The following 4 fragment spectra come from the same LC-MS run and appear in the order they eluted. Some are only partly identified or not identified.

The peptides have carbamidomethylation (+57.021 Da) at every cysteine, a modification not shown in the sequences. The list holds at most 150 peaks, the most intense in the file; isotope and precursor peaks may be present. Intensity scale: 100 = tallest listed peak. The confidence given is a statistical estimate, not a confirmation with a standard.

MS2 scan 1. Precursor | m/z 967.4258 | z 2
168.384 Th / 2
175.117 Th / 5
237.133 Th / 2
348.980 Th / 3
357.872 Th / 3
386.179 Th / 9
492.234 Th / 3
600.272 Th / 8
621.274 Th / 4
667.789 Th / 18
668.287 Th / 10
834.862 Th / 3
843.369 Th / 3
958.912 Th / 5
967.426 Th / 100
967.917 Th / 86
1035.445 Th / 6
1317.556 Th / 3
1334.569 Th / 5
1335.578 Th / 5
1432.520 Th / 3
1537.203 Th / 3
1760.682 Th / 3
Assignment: TFHVDSPDEREEWMR (confidence 90%)
Measured neutral mass: 1932.837 Da
Residues whose order the peaks leave open: T1-F2, V4-D5, S6-E11, W13-M14
Peak labels:
  175.117 y1+
  237.133 internal HV
  386.179 b3+
  492.234 y3+
  600.272 b5+
  621.274 y4+
  667.789 y10++
  668.287 y10++ 13C
  843.369 y13++
  958.912 p-NH3++
  967.426 p++
  1334.569 y10+
  1335.578 y10+ 13C

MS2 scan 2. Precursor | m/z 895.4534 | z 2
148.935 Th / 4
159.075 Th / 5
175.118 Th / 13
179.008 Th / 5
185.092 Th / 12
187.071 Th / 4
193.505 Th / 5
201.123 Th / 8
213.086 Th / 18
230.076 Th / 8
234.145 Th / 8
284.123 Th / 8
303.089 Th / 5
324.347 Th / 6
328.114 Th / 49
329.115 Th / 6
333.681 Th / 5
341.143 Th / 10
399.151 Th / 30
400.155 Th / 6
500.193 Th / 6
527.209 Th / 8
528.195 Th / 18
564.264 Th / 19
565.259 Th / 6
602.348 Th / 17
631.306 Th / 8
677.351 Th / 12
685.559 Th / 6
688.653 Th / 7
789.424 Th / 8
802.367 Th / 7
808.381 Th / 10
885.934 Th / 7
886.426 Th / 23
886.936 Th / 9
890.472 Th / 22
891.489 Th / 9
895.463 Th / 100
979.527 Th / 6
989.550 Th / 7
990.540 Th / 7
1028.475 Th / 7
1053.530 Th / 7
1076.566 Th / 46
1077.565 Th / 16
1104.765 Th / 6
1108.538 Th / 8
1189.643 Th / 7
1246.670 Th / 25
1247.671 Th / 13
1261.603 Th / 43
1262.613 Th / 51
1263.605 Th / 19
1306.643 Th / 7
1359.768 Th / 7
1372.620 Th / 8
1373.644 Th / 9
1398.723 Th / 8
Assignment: NDNSLGISVTGGVNTSVR (confidence 99%)
Measured neutral mass: 1788.892 Da
Residues whose order the peaks leave open: N1-D2, N3-S4, G11-V17
Peak labels:
  175.118 y1+
  230.076 b2+
  527.209 b5-NH3+
  789.424 y8+
  890.472 y9+
  989.550 y10+
  1076.566 y11+
  1077.565 y11+ 13C
  1189.643 y12+
  1246.670 y13+
  1247.671 y13+ 13C
  1359.768 y14+

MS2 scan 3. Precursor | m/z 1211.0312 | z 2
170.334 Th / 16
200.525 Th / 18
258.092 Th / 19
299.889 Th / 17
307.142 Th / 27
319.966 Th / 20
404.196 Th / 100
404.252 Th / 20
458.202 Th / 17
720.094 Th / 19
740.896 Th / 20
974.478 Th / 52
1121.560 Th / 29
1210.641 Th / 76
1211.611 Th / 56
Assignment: TYTVGCEECTVFPCLSIPCK (confidence 60%)
Measured neutral mass: 2420.048 Da
Peak labels:
  258.092 internal PC
  307.142 y2+
  404.196 y3+
  974.478 y8+
  1121.560 y9+

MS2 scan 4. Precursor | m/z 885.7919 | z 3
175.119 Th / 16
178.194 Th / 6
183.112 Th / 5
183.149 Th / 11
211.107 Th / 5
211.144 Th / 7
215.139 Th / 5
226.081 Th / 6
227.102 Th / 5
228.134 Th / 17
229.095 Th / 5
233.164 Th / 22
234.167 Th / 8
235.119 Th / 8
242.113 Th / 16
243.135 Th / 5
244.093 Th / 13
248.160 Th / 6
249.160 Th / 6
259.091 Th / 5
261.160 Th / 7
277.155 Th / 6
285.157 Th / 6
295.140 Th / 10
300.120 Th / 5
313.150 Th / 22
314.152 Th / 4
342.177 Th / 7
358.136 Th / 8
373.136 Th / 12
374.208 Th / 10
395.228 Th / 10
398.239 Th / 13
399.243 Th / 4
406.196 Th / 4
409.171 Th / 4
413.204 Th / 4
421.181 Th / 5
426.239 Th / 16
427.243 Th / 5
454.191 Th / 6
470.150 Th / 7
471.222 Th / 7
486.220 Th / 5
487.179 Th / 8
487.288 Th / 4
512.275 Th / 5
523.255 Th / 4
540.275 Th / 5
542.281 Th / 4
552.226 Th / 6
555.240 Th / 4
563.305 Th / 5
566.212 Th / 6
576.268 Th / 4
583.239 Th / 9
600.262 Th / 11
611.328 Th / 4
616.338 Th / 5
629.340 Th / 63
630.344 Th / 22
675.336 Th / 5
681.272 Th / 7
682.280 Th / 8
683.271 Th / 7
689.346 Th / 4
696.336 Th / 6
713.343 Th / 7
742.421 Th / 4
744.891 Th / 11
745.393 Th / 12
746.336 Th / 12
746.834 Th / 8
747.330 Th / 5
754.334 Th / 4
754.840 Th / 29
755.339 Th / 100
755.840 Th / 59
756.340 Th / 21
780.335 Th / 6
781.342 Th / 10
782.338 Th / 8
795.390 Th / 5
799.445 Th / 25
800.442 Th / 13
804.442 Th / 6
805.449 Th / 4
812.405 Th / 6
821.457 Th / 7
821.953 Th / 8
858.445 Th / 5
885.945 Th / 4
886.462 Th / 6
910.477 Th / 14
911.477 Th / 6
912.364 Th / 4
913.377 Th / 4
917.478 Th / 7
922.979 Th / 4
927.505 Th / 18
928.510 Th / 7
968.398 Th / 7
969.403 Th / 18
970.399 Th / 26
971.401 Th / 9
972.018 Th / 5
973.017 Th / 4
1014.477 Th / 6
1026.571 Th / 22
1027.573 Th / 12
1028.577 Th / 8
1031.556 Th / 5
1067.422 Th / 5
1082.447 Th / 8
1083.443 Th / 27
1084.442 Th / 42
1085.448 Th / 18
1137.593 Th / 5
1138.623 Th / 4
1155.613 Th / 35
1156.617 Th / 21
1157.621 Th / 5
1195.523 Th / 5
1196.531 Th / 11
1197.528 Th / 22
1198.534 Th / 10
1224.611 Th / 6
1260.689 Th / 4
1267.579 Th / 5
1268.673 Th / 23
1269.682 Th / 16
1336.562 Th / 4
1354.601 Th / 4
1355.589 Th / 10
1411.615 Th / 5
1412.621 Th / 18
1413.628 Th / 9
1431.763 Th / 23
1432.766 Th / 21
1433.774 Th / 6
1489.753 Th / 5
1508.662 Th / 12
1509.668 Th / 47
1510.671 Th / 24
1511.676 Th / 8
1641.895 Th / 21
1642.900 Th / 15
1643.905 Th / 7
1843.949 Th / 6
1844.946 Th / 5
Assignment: INNEEIVSDPIYIEVQGLPHFTK (confidence 99%)
Measured neutral mass: 2654.354 Da
Residues whose order the peaks leave open: I1-N2, S8-D9, P10-I11, Y12-I13, P19-H20, T22-K23
Peak labels:
  211.107 b2-NH3+
  228.134 b2+
  248.160 y2+
  285.157 internal VQG
  300.120 internal SDP
  342.177 b3+
  358.136 internal NNE
  373.136 internal NEE
  374.208 internal PIY
  395.228 y3+
  398.239 internal VQGL
  399.243 internal VQGL 13C
  406.196 internal YIE
  413.204 internal SDPI
  454.191 b4-NH3+
  471.222 b4+
  486.220 internal NEEI
  487.179 internal NNEE
  487.288 internal PIYI
  583.239 b5-NH3+
  600.262 b5+
  611.328 y5-H2O+
  616.338 internal PIYIE
  629.340 y5+
  630.344 y5+ 13C
  713.343 b6+
  742.421 y6+
  795.390 b7-NH3+
  799.445 y7+
  800.442 y7+ 13C
  821.457 y14++
  821.953 y14++ 13C
  910.477 y8-NH3+
  911.477 y8-NH3+ 13C
  927.505 y8+
  928.510 y8+ 13C
  972.018 y17++
  1014.477 b9+
  1026.571 y9+
  1027.573 y9+ 13C
  1028.577 y9+ 13C2
  1137.593 y10-H2O+
  1155.613 y10+
  1156.617 y10+ 13C
  1157.621 y10+ 13C2
  1224.611 b11+
  1431.763 y12+
  1432.766 y12+ 13C
  1433.774 y12+ 13C2
  1641.895 y14+
  1642.900 y14+ 13C
  1643.905 y14+ 13C2
  1843.949 y16+
  1844.946 y16+ 13C
Looks chimeric with: FIPGSALNGMVEMMDR/2 at m/z 884.41, with y1+ 175.119, b2+ 261.160, y4+ 552.226, y5+ 681.272, y6+ 780.335, y8+ 968.398, y9+ 1082.447, y10+ 1195.523

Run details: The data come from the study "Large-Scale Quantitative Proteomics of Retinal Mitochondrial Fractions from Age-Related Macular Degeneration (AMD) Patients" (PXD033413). Organism: Homo sapiens. Experimental condition: material: retinal pigment epithelium, organelle-enriched fraction; clinical group: early AMD (Minnesota Grading System stage 2). Proteolysis: trypsin. Analysis was carried out on Orbitrap Fusion Lumos.